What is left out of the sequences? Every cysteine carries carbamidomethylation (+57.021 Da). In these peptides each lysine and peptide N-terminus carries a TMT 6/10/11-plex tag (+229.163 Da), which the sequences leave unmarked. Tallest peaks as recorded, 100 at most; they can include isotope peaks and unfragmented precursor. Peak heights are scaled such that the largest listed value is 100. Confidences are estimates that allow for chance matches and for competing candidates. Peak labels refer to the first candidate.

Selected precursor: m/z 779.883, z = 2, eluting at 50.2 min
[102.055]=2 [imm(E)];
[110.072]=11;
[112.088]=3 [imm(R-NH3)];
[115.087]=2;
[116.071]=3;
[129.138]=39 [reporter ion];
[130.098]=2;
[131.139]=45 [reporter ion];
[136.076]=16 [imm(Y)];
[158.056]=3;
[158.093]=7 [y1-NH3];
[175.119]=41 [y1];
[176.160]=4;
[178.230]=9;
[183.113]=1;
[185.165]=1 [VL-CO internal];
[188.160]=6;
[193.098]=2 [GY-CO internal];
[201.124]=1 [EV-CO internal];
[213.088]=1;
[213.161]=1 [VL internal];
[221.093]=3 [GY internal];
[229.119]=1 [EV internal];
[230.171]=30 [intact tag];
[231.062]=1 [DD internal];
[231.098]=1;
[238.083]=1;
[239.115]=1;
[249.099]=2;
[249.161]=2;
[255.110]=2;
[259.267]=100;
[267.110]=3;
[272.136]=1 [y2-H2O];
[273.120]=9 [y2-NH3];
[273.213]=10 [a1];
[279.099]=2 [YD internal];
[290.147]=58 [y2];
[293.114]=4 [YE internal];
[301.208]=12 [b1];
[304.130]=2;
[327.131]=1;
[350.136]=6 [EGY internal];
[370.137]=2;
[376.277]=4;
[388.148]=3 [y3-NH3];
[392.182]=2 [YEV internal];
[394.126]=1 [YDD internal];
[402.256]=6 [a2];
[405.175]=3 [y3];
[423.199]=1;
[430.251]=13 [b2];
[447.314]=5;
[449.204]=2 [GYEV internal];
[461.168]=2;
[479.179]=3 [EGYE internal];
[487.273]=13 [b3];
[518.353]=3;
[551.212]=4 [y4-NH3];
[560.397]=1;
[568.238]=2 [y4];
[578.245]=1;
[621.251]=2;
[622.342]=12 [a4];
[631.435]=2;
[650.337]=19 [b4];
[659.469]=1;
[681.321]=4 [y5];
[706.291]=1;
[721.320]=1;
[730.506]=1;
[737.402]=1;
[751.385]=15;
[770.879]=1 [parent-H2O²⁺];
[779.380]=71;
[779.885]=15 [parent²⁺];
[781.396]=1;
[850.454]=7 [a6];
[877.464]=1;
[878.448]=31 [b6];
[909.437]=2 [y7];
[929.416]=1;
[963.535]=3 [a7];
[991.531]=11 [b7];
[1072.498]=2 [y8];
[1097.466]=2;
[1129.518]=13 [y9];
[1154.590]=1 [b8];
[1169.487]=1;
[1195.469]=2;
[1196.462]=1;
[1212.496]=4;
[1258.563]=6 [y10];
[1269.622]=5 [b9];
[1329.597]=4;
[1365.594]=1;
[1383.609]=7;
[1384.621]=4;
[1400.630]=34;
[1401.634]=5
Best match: AEGYEVLYDDR
Confidence: high
Elemental formula: C66[13C]4H104N15[15N]O24
Intensity explained: 58%
Bond coverage: 9 of 10
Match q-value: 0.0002
Source protein: Proline--tRNA ligase (proS, O31755)
Taxon: Bacillus subtilis
Observed mass: 1557.751 Da
Residues whose order the peaks leave open: E5-V6

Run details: The sample was obtained from Bacillus subtilis PY79. Proteolytic enzyme: trypsin. Spectra were acquired on Orbitrap Fusion.